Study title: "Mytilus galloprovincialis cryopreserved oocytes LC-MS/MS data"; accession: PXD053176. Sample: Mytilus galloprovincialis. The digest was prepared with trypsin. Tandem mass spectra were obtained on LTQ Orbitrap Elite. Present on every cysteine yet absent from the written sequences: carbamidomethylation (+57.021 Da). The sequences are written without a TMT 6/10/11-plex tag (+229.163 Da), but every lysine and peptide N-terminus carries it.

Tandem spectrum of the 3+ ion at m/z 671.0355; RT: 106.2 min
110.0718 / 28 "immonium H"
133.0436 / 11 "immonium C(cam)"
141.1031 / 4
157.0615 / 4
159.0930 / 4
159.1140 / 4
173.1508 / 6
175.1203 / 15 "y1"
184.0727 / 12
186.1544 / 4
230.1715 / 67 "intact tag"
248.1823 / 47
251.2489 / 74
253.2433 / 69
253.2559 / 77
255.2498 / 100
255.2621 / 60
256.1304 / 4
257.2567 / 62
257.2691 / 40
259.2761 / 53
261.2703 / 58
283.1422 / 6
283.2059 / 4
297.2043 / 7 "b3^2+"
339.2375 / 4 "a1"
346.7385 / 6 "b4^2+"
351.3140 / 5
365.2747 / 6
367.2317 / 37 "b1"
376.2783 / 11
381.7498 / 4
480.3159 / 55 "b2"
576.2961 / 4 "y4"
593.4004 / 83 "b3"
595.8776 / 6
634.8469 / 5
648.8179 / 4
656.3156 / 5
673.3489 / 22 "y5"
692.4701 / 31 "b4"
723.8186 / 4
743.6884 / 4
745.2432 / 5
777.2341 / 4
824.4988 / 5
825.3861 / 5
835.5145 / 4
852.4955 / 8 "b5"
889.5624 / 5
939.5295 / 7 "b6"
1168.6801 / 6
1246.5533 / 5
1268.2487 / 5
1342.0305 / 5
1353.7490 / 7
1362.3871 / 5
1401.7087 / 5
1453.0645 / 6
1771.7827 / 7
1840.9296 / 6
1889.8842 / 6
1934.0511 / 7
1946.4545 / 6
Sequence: HLLVCSVNSVPLQCR [very strong, 99%]
PTMs: only the fixed ones
Molecular formula: C83[13C]4H148N25[15N]O24S2
Precursor mass error: +7.0 ppm
Share of listed intensity explained: 31%
Cleavages seen: 9 of 14
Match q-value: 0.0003
From protein: Low-density lipoprotein receptor-related protein 4 (MGAL_10B090227, A0A8B6H8C3)
Species: Mytilus galloprovincialis
Measured neutral mass: 2010.085 Da